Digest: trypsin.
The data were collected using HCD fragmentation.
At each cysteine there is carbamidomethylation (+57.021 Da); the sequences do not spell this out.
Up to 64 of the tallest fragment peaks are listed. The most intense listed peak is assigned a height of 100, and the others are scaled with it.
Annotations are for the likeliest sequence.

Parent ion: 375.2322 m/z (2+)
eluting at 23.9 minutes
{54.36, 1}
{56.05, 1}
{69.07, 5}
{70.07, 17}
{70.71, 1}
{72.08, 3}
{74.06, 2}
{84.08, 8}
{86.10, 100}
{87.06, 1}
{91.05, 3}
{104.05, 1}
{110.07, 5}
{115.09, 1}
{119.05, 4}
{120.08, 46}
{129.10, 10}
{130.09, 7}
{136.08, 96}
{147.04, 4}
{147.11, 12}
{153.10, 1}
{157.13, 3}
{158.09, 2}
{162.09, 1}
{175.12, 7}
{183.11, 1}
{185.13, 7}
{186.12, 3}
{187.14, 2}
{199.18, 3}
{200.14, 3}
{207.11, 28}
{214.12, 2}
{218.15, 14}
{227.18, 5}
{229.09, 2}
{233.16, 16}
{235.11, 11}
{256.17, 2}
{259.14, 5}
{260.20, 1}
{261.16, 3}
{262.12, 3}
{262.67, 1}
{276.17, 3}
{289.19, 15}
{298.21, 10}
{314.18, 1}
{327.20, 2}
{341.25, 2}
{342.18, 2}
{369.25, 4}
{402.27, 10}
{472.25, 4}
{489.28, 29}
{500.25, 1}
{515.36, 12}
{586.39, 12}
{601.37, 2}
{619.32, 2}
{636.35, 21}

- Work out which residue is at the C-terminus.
  Lysine [K].

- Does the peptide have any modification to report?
  No, there is none to report.

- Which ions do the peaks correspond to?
  147.11 y1 +K; 218.15 y2 +A; 289.19 y3 +A; 402.27 y4 +L; 515.36 y5 +I; 586.39 y6 +A; 235.11 b2 +YA; 129.10 y1-H2O; 130.09 y1-NH3; 200.14 y2-H2O; 207.11 a2; 157.13 int(AI-CO); 185.13 int(AI); 199.18 int(IL-CO); 227.18 int(IL); 256.17 int(LAA); 298.21 int(AIL); 369.25 int(AILA); 84.08 imm. K-NH3; 86.10 imm. L/I; 136.08 imm. Y

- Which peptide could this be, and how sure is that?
  YAILAAK (0.99)

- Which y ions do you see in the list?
  y1, y2, y3, y4, y5 and y6.

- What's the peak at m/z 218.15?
  The ion y2 gives the peak at m/z 218.15; it corresponds to the last 2 residues (AK), charge 1+.

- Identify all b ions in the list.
  b2.